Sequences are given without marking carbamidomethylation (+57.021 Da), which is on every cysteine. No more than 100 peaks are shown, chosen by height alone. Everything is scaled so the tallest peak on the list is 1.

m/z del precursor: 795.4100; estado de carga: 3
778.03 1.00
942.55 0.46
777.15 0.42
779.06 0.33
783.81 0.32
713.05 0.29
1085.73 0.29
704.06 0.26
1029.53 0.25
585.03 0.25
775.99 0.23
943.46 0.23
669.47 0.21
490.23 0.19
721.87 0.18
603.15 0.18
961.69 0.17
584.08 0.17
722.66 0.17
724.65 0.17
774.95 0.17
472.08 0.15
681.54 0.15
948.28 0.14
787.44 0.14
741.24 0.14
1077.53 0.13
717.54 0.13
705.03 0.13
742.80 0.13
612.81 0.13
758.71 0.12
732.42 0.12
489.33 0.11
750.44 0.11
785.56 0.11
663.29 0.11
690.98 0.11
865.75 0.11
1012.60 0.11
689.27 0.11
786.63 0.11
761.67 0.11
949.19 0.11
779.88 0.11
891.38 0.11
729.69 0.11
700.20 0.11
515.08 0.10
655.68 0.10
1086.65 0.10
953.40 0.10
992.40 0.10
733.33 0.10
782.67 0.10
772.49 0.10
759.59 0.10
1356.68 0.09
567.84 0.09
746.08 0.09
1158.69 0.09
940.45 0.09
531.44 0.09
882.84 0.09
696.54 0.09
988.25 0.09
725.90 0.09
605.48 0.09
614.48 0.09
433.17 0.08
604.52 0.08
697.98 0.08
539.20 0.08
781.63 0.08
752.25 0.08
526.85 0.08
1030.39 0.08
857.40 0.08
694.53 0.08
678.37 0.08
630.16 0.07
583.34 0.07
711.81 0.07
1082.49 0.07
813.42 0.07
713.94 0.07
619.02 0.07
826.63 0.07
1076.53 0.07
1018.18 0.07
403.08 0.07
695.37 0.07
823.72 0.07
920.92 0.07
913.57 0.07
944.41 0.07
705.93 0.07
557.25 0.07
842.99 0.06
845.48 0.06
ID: TLM[Oxidation]TPYRVTFESPLELSAQGK 0.99
Mods: oxidation on M3
Calculated monoisotopic mass: 2383.2093 Da
Error: -0.5 ppm
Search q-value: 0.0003
Protein: NMDA receptor synaptonuclear signaling and neuronal migration factor (NSMF, Q6X4W1)
Neutral mass: 2383.208 Da
Residues whose order the peaks leave open: T1-L2, M3-T4, P5-V8, T9-F10, A18-K21
Fragment matches:
m/z 942.55: y_9
m/z 1085.73: y_19²⁺
m/z 704.06: y_13²⁺
m/z 1029.53: y_10
m/z 943.46: y_9+i
m/z 490.23: y_5
m/z 721.87: b_12²⁺
m/z 603.15: y_6 or y_16-H2O³⁺
m/z 961.69: y_17²⁺
m/z 948.28: b_16²⁺
m/z 732.42: y_7
m/z 891.38: b_15²⁺
m/z 1158.69: y_11
m/z 1030.39: y_10+i
m/z 678.37: b_11²⁺
m/z 1076.53: y_19-H2O²⁺
m/z 1018.18: b_18-H2O²⁺
m/z 403.08: y_4
m/z 845.48: y_8

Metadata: Sample species: Homo sapiens. Experimental condition: strain: HEK293T; material: cell lysate; extract: FLAG-M2 immunoprecipitation, in-gel digest. For digestion, trypsin was used. Which instrument and fragmentation? Orbitrap Fusion Lumos and CID. Fragment tolerance: 0.5 m/z.